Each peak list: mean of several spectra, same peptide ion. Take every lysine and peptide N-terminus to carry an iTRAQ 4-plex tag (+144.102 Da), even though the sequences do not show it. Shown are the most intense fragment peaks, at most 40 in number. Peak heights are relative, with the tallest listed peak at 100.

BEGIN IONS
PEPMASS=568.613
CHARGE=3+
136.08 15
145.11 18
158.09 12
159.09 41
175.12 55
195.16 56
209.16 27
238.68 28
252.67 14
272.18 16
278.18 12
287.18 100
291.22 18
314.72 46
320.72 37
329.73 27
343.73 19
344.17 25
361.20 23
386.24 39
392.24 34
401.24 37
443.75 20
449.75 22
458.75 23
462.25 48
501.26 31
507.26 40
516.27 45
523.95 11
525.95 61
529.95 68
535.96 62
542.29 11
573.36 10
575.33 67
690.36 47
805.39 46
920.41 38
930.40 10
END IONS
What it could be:
1. KSS(ph)IDDDLTWR - 0.90
2. KS(ph)SIDDDLTWR - 0.05
The site of the modification is ambiguous.
PTMs: phosphorylation on S3
Cleavages seen: 9 of 10
Order taken from the database: S3-I4
Ions assigned (top candidate):
- intact tag, 145.11
- y1-NH3, 158.09
- imm W, 159.09
- y1, 175.12
- b1++, 209.16
- b2++, 252.67
- b3-H3PO4++, 287.18
- b4-H3PO4++, 343.73
- y2-NH3, 344.17
- y2, 361.20
- b5-H3PO4++, 401.24
- b6-H3PO4++, 458.75
- y3, 462.25
- b7-H3PO4++, 516.27
- parent-H3PO4+++, 535.96
- b3-H3PO4, 573.36
- y4, 575.33
- y5, 690.36
- y6, 805.39
- y7, 920.41

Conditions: Sample organism: Plasmodium falciparum. Ion dissociation was performed by HCD.